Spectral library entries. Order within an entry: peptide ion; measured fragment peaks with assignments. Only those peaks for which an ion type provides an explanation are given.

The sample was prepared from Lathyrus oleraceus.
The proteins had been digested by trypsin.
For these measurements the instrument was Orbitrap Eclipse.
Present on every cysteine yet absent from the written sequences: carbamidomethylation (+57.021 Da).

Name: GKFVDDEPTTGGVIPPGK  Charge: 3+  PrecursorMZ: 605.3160
120.081 5 F immonium
129.102 18 y(1)-H2O
186.124 12 b(2)
204.134 4 y(2)
216.098 3 int. TGG
301.188 18 y(3)
333.193 4 b(3)
360.104 3 int. DDE
380.230 6 y(4)-H2O
398.241 100 y(4)
432.262 4 b(4)
511.325 11 y(5)
662.314 3 b(6)
667.414 6 y(7)
724.437 12 y(8)
773.348 3 b(7)-H2O
791.357 11 b(7)
825.485 6 y(9)
1204.547 3 b(12)
Confidence: 99%

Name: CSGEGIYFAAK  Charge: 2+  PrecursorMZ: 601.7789
120.081 14 F immonium
129.102 28 y(1)-H2O
130.086 15 y(1)-NH3
133.043 46 a(1)
136.075 15 Y immonium
147.113 26 y(1)
187.071 10 int. GE
218.150 33 y(2)
220.075 74 a(2)
244.093 10 int. GEG
248.070 42 b(2)
287.081 19 b(3)-H2O
289.187 42 y(3)
305.092 30 b(3)
334.177 11 int. GIY
382.176 13 int. YFA
436.256 51 y(4)
592.778 19 precursor-H2O(2+)
599.320 73 y(5)
712.403 15 y(6)
769.425 86 y(7)
898.466 22 y(8)
955.488 100 y(9)
1042.520 43 y(10)
Confidence: 99%

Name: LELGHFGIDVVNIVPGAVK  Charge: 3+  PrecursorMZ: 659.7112
200.139 11 int. NI-CO
214.118 6 int. VN
215.139 11 a(2)
226.118 11 int. PGA
228.134 5 int. NI
243.134 11 b(2)
325.187 18 int. VPGA
327.203 6 int. VNI
471.293 100 y(5)
491.754 13 b(9)(2+)
541.289 6 b(10)(2+)
550.299 8 b(5)
570.362 44 y(6)
683.446 17 y(7)
697.368 9 b(6)
754.388 8 b(7)
780.462 6 y(8)-NH3
797.489 51 y(8)
867.472 11 b(8)
896.559 10 y(9)
982.500 78 b(9)
1053.571 9 a(10)
1081.568 58 b(10)
1180.637 12 b(11)
1294.680 12 b(12)
Confidence: 99%

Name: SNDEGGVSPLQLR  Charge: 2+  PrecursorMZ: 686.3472
175.119 15 y(1)
185.055 6 b(2)-NH3
202.082 19 b(2)
230.077 5 int. ND
245.077 12 int. DE
300.081 11 b(3)-NH3
317.110 24 b(3)
416.261 8 y(3)
626.399 41 y(5)
713.431 100 y(6)
812.498 17 y(7)
869.520 31 y(8)
926.542 86 y(9)
1055.583 25 y(10)
1170.608 20 y(11)
Confidence: 99%

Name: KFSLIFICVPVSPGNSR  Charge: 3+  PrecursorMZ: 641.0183
120.080 27 F immonium
133.042 7 C(cam) immonium
169.133 17 int. VP-CO
197.128 8 int. VP
262.151 13 y(2)
284.158 7 int. PVS
407.214 12 y(8)(2+)
530.268 24 y(5)
589.370 14 b(5)
617.300 43 y(6)
716.368 12 y(7)
736.437 15 b(6)
813.422 100 y(8)
849.521 10 b(7)
1009.556 8 b(8)
Confidence: 99%